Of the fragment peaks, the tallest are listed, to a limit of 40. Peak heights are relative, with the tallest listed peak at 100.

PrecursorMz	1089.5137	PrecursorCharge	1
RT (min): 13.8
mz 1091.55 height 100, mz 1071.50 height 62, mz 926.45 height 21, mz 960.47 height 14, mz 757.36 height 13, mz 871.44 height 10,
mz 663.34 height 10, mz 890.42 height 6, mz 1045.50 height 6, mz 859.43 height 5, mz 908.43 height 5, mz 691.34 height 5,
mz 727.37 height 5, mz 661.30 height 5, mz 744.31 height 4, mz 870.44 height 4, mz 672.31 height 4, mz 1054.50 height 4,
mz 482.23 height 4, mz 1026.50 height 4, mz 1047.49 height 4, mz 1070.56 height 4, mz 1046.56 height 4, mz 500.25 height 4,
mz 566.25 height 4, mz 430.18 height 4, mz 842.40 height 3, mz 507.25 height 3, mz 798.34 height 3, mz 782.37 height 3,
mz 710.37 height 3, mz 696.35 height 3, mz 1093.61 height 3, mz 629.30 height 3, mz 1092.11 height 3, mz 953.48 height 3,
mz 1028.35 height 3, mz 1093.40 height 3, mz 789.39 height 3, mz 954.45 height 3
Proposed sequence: ETYIRSGTY
Chance of being right: 0.99
Elemental formula: C48H72N12O17
Calculated monoisotopic mass: 1088.5138 Da
Mass error: -6.8 ppm
Matched intensity: 34%
Bonds covered: 6 of 8
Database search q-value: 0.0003
Source protein: Quinone oxidoreductase (CRYZ, Q08257)
Location: 51-59
Species: Homo sapiens
Residues the ladder does not order: S6-T8
Annotation:
- 1071.50: prec-H2O
- 960.47: y8
- 663.34: b5
- 890.42: b8-H2O
- 859.43: y7
- 908.43: b8
- 566.25: y5-NH3
- 842.40: y7-NH3
- 507.25: b4
- 696.35: y6
- 789.39: b7-H2O

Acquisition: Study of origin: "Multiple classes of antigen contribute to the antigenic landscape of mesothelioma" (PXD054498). Organism: Homo sapiens. Conditions of this sample: material: pleural effusion cells; clinical group: epithelioid malignant pleural mesothelioma; extract: HLA class I peptides (W6/32 immunoprecipitation). Protease treatment was omitted before the peptides were measured. Recorded on Bruker Daltonics timsTOF series.